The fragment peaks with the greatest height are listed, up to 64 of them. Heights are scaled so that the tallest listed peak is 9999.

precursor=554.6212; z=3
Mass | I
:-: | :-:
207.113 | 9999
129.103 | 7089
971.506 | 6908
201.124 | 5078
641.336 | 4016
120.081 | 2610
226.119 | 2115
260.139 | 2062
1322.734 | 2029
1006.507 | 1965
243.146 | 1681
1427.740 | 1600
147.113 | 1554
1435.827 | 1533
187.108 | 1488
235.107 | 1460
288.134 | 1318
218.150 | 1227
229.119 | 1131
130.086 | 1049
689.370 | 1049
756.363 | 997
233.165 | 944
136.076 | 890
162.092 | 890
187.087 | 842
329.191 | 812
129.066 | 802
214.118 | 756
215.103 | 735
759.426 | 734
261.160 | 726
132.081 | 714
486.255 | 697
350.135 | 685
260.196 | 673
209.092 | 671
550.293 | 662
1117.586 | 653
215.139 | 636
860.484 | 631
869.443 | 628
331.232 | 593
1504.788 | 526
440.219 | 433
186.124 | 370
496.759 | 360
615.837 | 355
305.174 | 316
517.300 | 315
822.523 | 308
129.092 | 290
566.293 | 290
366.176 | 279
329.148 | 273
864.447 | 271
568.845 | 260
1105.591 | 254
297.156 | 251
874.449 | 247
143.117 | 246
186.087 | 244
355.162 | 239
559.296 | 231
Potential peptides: {"SFDVNKPGAEIDELK": 0.90}
Mods: none
Elemental formula: C73H116N18O26
Calculated mass: 1660.8308 Da
Bonds covered: 6 of 14
From protein: Eukaryotic translation initiation factor 2 subunit gamma (BJF96_g4736, A0A2J8CYL5)
Taxon: Verticillium dahliae
Measured neutral mass: 1660.842 Da
What each peak is: 120.08 -> F immonium, 129.10 -> y1-H2O+, 130.09 -> y1-NH3+, 147.11 -> y1+, 207.11 -> a2+, 226.12 -> internal PGA, 235.11 -> b2+, 260.20 -> y2+, 329.15 -> internal DVN, 350.14 -> b3+, 355.16 -> internal PGAE, 486.26 -> y9++, 874.45 -> y8+, 971.51 -> y9+, 1427.74 -> y13+

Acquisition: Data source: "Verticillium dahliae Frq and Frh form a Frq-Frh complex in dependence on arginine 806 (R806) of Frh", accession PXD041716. Derived from Verticillium dahliae JR2. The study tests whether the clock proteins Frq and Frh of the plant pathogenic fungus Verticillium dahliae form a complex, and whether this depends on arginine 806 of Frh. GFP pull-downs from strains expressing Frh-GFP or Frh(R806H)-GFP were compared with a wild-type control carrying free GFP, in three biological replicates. Conditions of this sample: strain: JR2; material: mycelium; medium: simulated xylem medium; time: 2 days; extract: GFP pull-down eluate. Proteolytic enzyme: trypsin. The mass spectrometer used for acquisition was Q Exactive HF. The software merged each recognised isotope cluster into one peak at charge 1.